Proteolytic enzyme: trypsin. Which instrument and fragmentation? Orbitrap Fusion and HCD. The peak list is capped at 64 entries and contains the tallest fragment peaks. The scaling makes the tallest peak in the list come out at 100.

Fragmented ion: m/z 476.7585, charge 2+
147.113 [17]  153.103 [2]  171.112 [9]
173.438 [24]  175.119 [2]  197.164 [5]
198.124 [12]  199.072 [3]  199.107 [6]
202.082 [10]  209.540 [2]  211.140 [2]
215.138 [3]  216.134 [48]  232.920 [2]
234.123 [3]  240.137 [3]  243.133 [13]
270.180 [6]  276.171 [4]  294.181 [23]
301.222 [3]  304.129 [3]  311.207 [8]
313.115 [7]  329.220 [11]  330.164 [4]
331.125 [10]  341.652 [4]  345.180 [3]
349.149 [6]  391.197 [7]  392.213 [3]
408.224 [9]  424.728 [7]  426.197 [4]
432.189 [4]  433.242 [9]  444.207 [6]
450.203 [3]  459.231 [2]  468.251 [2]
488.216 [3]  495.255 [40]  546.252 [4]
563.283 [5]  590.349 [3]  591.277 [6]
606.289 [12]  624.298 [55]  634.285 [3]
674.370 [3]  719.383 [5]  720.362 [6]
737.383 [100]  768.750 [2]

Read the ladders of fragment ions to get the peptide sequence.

A neutral mass of 951.502 Da follows from the precursor at m/z 476.7585 with charge 2+.

y series, reading in from the C-terminus, initial value water plus a proton (19.018):
y1 147.113: +128.095 = K
y2 294.181: +147.068 = F
y3 408.224: +114.043 = N
y4 495.255: +87.031 = S
y5 624.298: +129.043 = E
y6 737.383: +113.085 = L/I
Mass difference, last y ion to MH+: 215.13 = a gap that fits K + S (order open)

b ions: N-terminus first, starting mass one proton (1.007):
b2 216.134: +215.127 = a gap that fits K + S (order open)
b3 329.220: +113.086 = L/I

The steps fix [215.127 Da]LESNFK, where a mass stands for residues that they leave open. Read L as L or I.

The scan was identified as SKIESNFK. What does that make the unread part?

215.127 Da is SK, whose residues add up to 215.127.
Calculated mass 951.503 Da; observed 951.502 Da.

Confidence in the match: 0.99
Peak labels: 147.113 y(1), 294.181 y(2), 408.224 y(3), 495.255 y(4), 624.298 y(5), 737.383 y(6), 433.242 y(7)++, 216.134 b(2), 329.220 b(3), 276.171 y(2)-H2O, 391.197 y(3)-NH3, 606.289 y(5)-H2O, 720.362 y(6)-NH3, 424.728 y(7)-NH3++, 198.124 b(2)-H2O, 199.107 b(2)-NH3, 311.207 b(3)-H2O, 301.222 a(3), 202.082 int. SN, 215.138 int. IE-CO, 243.133 int. IE, 313.115 int. ESN-H2O, 330.164 int. IES, 331.125 int. ESN, 349.149 int. SNF, 444.207 int. IESN